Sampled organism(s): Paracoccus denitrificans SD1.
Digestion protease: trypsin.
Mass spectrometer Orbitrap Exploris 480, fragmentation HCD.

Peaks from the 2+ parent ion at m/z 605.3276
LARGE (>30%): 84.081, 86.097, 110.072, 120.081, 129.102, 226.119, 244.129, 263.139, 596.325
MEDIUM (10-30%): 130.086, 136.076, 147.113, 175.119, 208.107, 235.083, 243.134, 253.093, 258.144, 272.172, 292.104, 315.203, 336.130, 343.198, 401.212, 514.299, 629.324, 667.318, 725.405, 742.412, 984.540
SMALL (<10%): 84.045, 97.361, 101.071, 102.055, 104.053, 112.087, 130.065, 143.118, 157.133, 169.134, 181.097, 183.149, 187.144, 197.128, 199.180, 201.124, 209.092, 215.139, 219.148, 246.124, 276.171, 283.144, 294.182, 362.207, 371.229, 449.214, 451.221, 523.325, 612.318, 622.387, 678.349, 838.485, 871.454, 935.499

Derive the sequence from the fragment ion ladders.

The precursor ion (m/z 605.3276, charge 2+) has a neutral mass of 1208.641 Da.

The y-ion series, read from the C-terminus, with a start of 19.018 (water plus a proton):
y1 175.119: +156.101 = R
y3 401.212: +226.093 = a gap that may be E + P (this step gives no order)
y4 514.299: +113.087 = L/I
y5 629.324: +115.025 = D
y6 742.412: +113.088 = L/I
y7 871.454: +129.042 = E
y8 984.540: +113.086 = L/I
Difference between MH+ and the last y ion: 225.11 = a gap that may be P + Q (this step gives no order)

So far the sequence reads <gap 225.11>LELDL<gap 226.093>R, with masses in place of the unread parts. Read L as L or I.

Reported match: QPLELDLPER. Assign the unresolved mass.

QP accounts for the 225.11 gap (calc. 225.111).
PE accounts for the 226.093 gap (calc. 226.095).
The peptide's calculated mass is 1208.640 Da.

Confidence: 99%
Explained peaks: 84.045 imm(E-H2O), 86.097 imm(L/I), 101.071 a1, 102.055 imm(E), 112.087 imm(R-NH3), 175.119 y1, 208.107 b2-H2O, 209.092 b2-NH3, 226.119 b2, 401.212 y3, 451.221 b4-NH3, 514.299 y4, 596.325 parent-H2O^2, 629.324 y5, 678.349 b6-H2O, 742.412 y6, 871.454 y7, 984.540 y8